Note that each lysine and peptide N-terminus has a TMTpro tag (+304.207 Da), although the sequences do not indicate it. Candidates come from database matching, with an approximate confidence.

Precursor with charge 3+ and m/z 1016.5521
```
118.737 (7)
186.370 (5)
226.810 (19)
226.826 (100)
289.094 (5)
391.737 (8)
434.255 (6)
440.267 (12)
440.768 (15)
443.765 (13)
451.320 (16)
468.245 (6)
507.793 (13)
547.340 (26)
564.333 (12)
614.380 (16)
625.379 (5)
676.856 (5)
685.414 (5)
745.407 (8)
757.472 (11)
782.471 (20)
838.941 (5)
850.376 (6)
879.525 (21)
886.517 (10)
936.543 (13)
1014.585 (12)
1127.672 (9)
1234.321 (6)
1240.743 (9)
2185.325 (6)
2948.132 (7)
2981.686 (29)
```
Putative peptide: EIPLEQLLIESDSPDQGPPAYK (99%)
Elemental formula: C125[13C]14H221N27[15N]4O44
Error: -0.5 ppm
Share of listed intensity explained: 43%
Backbone bonds with an ion: 13 of 21
Species: Bdellovibrio bacteriovorus
Assigned peaks: [(391.737, "y(4)++"), (434.255, "b(1)"), (440.267, "y(5)++"), (451.320, "y(1)"), (468.245, "int(PLEQ)"), (547.340, "b(2)"), (614.380, "y(2)"), (685.414, "y(3)"), (757.472, "b(4)"), (782.471, "y(4)"), (879.525, "y(5)"), (886.517, "b(5)"), (936.543, "y(6)"), (1014.585, "b(6)"), (1127.672, "b(7)"), (1240.743, "b(8)")]

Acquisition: Sampled organism(s): Bdellovibrio bacteriovorus HD100. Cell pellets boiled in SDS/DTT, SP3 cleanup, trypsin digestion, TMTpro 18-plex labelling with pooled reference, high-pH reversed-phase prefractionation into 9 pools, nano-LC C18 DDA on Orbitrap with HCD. Sample conditions: strain: HD100 and K-12 MG1655; material: cell pellet; genotype: wild type; medium: Ca/HEPES buffer. Digestion was done with trypsin. Spectrometer: Orbitrap Fusion Lumos.